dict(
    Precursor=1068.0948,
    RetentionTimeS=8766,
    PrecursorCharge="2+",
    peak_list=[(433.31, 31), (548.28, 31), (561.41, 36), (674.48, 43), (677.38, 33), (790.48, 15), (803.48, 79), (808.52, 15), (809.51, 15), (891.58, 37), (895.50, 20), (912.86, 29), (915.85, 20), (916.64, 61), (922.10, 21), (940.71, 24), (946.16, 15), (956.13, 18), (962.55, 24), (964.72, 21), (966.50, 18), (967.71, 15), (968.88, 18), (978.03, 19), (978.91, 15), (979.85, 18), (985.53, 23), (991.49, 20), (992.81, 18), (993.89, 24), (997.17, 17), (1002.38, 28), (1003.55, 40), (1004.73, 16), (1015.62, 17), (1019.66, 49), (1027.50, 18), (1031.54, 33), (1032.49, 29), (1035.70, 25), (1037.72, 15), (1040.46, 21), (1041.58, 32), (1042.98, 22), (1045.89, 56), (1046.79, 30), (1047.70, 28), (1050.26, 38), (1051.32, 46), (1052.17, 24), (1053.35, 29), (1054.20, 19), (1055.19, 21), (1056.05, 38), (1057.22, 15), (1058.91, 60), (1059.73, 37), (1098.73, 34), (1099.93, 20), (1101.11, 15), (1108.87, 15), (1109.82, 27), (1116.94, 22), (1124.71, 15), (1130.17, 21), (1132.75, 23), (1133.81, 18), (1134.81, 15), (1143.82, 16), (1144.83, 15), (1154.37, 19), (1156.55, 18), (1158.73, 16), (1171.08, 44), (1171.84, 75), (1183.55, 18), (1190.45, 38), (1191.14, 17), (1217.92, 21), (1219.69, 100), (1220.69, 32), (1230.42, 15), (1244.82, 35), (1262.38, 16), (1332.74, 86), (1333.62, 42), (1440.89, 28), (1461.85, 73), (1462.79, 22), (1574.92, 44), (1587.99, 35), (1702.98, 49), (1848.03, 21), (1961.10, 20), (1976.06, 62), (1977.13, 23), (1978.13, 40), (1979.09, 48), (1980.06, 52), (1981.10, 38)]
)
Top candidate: [+304.2071]-QQLELSLQTLEMELR
P(correct): 99%
Next best: none close
Mods: a TMTpro tag on the N-terminus; Formula: C86[13C]7H160N22[15N]2O30S; Precursor mass error: +5.7 ppm; Matched intensity: 40%; Protein: Ankyrin repeat domain-containing protein 26 (ANKRD26, Q9UPS8); Order not shown by the fragments: M12-E13
Annotation: 433.31 b1, 548.28 y4, 561.41 b2, 674.48 b3, 677.38 y5, 790.48 y6, 803.48 b4, 891.58 y7, 916.64 b5, 1003.55 b6, 1004.73 b6+i, 1019.66 y8, 1058.91 precursor-H2O²⁺, 1098.73 b7-H2O, 1132.75 y9, 1133.81 y9+i, 1219.69 y10, 1220.69 y10+i, 1244.82 b8, 1332.74 y11, 1333.62 y11+i, 1440.89 b10-H2O, 1461.85 y12, 1462.79 y12+i, 1574.92 y13, 1587.99 b11, 1702.98 y14, 1848.03 b13, 1961.10 b14

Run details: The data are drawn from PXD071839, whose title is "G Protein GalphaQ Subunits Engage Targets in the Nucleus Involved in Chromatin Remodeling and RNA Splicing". The analysed material came from Homo sapiens. The sample: strain: HEK293A; material: cells; extract: streptavidin pulldown of biotinylated proteins; multiplexed conditions: Galphaq(Q209L)-TurboID, Galphaq(wild type)-TurboID, TurboID-CaaX control. Protein digestion was performed with trypsin. Precursors were fragmented using CID; instrument: Orbitrap Fusion. Low-resolution MS/MS; allow 0.5 m/z on fragment masses.